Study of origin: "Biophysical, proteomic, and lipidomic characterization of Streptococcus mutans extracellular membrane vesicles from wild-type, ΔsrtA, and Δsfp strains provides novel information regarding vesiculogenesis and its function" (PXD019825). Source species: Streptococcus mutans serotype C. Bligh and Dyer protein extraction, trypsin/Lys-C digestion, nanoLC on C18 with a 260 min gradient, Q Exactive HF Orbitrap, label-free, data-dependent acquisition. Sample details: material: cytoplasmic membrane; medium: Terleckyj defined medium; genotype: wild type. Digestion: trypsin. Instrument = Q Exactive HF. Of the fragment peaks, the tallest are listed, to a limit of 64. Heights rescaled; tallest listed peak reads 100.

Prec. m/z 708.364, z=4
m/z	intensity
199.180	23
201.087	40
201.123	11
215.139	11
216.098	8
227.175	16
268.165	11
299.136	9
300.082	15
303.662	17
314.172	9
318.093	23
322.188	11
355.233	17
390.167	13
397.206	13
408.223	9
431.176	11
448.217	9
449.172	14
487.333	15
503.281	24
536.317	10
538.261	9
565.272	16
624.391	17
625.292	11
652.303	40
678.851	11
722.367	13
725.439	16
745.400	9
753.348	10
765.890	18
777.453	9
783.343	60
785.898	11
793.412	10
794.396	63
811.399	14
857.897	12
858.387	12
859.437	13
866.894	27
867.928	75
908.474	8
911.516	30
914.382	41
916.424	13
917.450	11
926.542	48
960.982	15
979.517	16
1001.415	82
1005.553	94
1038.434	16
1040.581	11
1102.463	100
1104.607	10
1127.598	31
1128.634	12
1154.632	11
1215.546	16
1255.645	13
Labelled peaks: 487.333 y4 | 624.391 y5 +H | 725.439 y6 +T | 911.516 y7 +W | 1127.598 y9 +SE | 1255.645 y10 +Q | 678.851 y11^2 +T | 722.367 y12^2 +S | 765.890 y13^2 +S | 794.396 y14^2 +G | 867.928 y15^2 +F | 917.450 y16^2 +V | 960.982 y17^2 +S | 227.175 b2 +LI | 355.233 b3 +Q | 793.412 b8-18 | 979.517 b10-18 | 199.180 a2 | 322.188 int. HAL
Sequence: LIQPSQGSVSVFGSSTQSEWTHALKR (90%)
Modified residues: none
Formula: C124H196N36O40
Theoretical neutral mass: 2829.4410 Da
Precursor neutral mass: 2829.427 Da
Residues the ladder does not order: P4-V9, S18-E19, A23-R26